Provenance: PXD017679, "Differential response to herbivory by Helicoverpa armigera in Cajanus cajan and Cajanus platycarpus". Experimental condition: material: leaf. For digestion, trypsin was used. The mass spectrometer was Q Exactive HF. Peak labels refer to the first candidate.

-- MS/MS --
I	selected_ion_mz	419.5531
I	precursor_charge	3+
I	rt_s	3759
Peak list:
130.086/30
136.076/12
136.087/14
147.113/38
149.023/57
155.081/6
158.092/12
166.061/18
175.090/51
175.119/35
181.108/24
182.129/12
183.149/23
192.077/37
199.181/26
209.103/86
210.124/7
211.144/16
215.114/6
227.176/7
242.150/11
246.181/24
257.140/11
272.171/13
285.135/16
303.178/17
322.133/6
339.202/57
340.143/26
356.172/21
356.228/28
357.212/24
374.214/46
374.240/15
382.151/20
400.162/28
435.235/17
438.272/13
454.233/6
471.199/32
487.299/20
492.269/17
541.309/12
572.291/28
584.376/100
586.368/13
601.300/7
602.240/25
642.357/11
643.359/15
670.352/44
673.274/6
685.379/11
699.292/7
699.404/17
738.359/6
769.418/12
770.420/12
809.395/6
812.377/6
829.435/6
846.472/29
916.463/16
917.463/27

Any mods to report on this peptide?
No, there is none to report.

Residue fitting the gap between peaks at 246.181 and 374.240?
The two peaks differ by 128.059; this matches glutamine (Q), residue mass 128.059.

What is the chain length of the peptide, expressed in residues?
Number of residues: 11.

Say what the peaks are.
130.086 -> y1-NH3, 147.113 -> y1, 175.090 -> a2, 246.181 -> y2, 339.202 -> int(PLQ), 340.143 -> int(MAH), 356.172 -> int(AHF), 356.228 -> y3-H2O, 357.212 -> y3-NH3, 374.240 -> y3, 400.162 -> int(HFD), 438.272 -> int(PLQV), 454.233 -> int(DPLQ), 471.199 -> int(AHFD), 492.269 -> y8^2, 584.376 -> y5, 673.274 -> b6, 699.404 -> y6, 846.472 -> y7

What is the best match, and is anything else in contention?
* AMAHFDPLQVK (near certain)
Likely co-fragmented peptide: ILLSGSIHYPR, charge 3, m/z 419.24; its peaks: 175.119 -> y1, 227.176 -> b2, 272.171 -> y2, 435.235 -> y3, 572.291 -> y4, 685.379 -> y5, 829.435 -> y7, 916.463 -> y8